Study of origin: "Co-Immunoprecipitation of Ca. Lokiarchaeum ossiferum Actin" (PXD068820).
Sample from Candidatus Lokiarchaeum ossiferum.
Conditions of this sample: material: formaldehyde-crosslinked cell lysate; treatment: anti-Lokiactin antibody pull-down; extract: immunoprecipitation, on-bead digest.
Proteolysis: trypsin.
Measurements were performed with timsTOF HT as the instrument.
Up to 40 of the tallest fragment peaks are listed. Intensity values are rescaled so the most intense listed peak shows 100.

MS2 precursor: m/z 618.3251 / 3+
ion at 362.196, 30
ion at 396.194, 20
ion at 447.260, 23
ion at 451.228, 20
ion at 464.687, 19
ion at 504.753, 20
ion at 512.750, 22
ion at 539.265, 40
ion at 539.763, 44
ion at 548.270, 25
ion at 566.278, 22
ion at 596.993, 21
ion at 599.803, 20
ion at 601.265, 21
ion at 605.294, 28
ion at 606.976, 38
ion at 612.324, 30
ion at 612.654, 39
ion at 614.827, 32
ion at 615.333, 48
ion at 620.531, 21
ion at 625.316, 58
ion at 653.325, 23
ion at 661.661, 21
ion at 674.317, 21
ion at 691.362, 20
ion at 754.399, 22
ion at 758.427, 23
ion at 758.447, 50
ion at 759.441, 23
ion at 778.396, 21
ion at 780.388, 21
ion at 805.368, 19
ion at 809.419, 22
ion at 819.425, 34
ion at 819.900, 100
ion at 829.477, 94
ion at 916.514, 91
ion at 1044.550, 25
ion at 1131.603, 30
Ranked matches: unassigned